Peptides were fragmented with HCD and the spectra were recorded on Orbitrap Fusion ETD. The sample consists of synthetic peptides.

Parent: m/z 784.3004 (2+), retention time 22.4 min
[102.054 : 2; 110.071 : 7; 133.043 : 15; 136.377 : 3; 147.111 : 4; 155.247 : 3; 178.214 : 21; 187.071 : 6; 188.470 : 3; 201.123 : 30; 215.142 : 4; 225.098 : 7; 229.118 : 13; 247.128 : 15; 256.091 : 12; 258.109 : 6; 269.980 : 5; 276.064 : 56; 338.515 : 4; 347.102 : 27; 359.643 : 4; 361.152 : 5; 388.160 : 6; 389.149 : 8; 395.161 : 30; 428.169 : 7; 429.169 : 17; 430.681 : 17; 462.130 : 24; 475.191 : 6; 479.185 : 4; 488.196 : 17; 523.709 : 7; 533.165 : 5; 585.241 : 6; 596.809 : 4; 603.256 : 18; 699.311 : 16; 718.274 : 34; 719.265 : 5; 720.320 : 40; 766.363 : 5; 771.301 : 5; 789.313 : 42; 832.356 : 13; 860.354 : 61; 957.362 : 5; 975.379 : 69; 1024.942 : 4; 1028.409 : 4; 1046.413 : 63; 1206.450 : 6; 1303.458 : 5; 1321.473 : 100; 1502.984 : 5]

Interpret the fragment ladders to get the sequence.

The precursor at m/z 784.3004 with charge 2+ has a neutral mass of 1566.586 Da.

b series (read from the N-terminus; start 1.007, a proton):
b2 225.098: +224.091 = a mass that would fit H + S
b3 388.160: +163.062 = Y
b4 475.191: +87.031 = S
b5 603.256: +128.065 = Q
b6 718.274: +115.018 = D
b7 789.313: +71.039 = A
b8 860.354: +71.041 = A
b9 975.379: +115.025 = D
b10 1046.413: +71.034 = A
b11 1206.450: +160.037 = C(+57.02)
b12 1321.473: +115.023 = D
From the last b ion up to MH+ less water: 228.11 = a mass that would fit D + L/I, or E + V, or M + P

Together the steps give <gap 224.091>YSQDAADAC[Carbamidomethyl]D<gap 228.11>, with each open stretch written as its mass.

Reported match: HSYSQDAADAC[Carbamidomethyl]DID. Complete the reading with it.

224.091 Da is HS, whose residues add up to 224.091.
228.11 Da is ID, whose residues add up to 228.111.
Whole peptide: calculated 1566.589 Da, measured 1566.586.

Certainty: 0.99
Matched peaks: 110.071 is H immonium; 133.043 is C(cam) immonium; 187.071 is internal DA; 225.098 is b2+; 229.118 is y2-H2O+; 247.128 is y2+; 258.109 is internal DAA; 276.064 is internal C[Carbamidomethyl]D; 347.102 is internal DAC[Carbamidomethyl]; 388.160 is b3+; 389.149 is internal C[Carbamidomethyl]DI; 395.161 is b7++; 430.681 is b8++; 462.130 is internal DAC[Carbamidomethyl]D; 475.191 is b4+; 479.185 is b9-H2O++; 488.196 is b9++; 523.709 is b10++; 585.241 is b5-H2O+; 603.256 is b5+; 718.274 is b6+; 719.265 is b6+ M+1; 771.301 is b7-H2O+; 789.313 is b7+; 832.356 is a8+; 860.354 is b8+; 957.362 is b9-H2O+; 975.379 is b9+; 1028.409 is b10-H2O+; 1046.413 is b10+; 1206.450 is b11+; 1303.458 is b12-H2O+; 1321.473 is b12+